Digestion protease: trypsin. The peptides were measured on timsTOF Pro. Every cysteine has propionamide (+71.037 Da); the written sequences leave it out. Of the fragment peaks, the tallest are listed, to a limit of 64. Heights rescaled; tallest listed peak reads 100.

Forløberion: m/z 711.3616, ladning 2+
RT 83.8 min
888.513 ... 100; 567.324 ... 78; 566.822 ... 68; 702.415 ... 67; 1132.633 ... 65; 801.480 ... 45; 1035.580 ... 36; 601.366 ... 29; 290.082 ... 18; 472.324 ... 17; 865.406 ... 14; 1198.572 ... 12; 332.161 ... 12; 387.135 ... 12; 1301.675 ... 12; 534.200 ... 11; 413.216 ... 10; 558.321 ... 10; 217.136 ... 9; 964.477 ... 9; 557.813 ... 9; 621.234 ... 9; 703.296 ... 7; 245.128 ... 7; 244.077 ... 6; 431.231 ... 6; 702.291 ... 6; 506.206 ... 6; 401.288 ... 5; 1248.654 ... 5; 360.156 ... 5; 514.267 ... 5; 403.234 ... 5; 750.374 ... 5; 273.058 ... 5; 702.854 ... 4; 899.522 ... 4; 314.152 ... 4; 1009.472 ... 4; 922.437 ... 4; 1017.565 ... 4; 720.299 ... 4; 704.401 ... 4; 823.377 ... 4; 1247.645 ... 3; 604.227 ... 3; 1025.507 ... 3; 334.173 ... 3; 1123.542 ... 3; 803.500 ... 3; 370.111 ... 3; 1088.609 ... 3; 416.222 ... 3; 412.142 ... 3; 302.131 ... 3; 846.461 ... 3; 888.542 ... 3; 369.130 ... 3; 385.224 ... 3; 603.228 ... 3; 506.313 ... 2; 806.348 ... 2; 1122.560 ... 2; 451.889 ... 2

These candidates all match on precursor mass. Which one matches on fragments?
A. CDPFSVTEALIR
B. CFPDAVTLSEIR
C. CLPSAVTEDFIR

Selected: A, CDPFSVTEALIR.

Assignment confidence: confident, 99%
Assigned peaks: PF internal at 245.128, b_2 at 290.082, PFS-18 internal at 314.152, PFS internal at 332.161, FSV internal at 334.173, DPF internal at 360.156, b_3 at 387.135, y_3 at 401.288, PFSV internal at 431.231, y_4 at 472.324, a_4 at 506.206, b_4 at 534.200, y_10-18^2 at 557.813, y_10^2 at 566.822, y_10^2 13C at 567.324, y_5 at 601.366, b_5-18 at 603.228, b_5 at 621.234, b_6-18 at 702.291, y_6 at 702.415, b_6 at 720.299, y_7 at 801.480, y_8 at 888.513, y_9-18 at 1017.565, y_9 at 1035.580, y_10 at 1132.633